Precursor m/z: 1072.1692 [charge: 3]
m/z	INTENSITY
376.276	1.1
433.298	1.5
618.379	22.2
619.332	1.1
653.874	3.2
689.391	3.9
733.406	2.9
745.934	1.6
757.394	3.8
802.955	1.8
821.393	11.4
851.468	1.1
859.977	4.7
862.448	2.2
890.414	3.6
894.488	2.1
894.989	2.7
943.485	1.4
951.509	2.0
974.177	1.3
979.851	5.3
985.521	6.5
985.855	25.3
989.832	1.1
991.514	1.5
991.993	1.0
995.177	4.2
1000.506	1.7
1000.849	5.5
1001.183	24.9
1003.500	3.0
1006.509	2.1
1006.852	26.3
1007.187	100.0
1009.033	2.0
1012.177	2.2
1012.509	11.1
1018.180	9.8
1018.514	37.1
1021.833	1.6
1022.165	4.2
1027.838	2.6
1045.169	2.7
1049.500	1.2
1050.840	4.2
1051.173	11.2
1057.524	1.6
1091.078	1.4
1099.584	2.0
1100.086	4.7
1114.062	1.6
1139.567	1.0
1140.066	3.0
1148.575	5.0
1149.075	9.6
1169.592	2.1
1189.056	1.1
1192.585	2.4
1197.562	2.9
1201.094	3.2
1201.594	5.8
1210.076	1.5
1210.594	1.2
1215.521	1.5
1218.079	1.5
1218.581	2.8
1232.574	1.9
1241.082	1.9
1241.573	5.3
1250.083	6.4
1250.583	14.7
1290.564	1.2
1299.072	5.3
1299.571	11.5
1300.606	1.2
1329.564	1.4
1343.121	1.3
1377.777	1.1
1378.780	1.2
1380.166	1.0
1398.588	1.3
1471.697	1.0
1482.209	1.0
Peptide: (tmt)-EM(ox)LSDS(ph)LNNS(ph)NNIASK(tmt)EDGQGK(tmt) 99%
Elemental formula: C117[13C]12H217N32[15N]3O53P2S | Calculated monoisotopic mass: 3213.4871 Da | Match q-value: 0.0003 | Species: Plasmodium falciparum | Stretches of unproven order: E1-L3, S4-D5, S15-K16, G19-Q20
Ion assignments:
376.28  y_1
433.30  y_2
618.38  y_4
733.41  y_5
862.45  y_6
653.87  y_8 2+
1377.78  y_9
689.39  y_9 2+
745.93  y_10 2+
802.96  y_11 2+
859.98  y_12 2+
943.49  y_13 2+
1000.51  y_14 2+
1057.52  y_15 2+
1114.06  y_16 2+
1197.56  y_17 2+
619.33  b_3
821.39  b_5
1215.52  b_8
1329.56  b_9
1299.07  b_18 2+
851.47  y_12-NH3 2+
894.49  y_13-H3PO4 2+
951.51  y_14-H3PO4 2+
991.99  y_14-NH3 2+
1148.58  y_17-H3PO4 2+
1189.06  y_17-NH3 2+
757.39  b_5-CH4SO
890.41  b_6-H3PO4
1003.50  b_7-H3PO4
1398.59  b_10-H3PO4
1250.08  b_18-H3PO4 2+
1290.56  b_18-NH3 2+
1050.84  precursor-CH4SO 3+
894.99  y_13-H3PO4 2+ isotope
1051.17  precursor-CH4SO 3+ isotope
1149.08  y_17-H3PO4 2+ isotope
1250.58  b_18-H3PO4 2+ isotope
1299.57  b_18 2+ isotope
1378.78  y_9 isotope

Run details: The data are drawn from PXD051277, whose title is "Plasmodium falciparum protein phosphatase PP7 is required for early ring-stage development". Sample: Plasmodium falciparum 3D7. Sample details: strain: 3D7 DiCre PP7-HA:loxP; material: schizonts (saponin-lysed parasite pellet); medium: RPMI 1640 with Albumax II in human erythrocytes; extract: SMOAC phosphopeptide enrichment, basic reversed-phase fractionation; tmt channels: vehicle (DMSO) vs rapamycin-induced PP7 disruption, 5 each; fraction: fraction 4. Peptides were generated by digestion with trypsin. Spectra were recorded on Orbitrap Eclipse using CID fragmentation.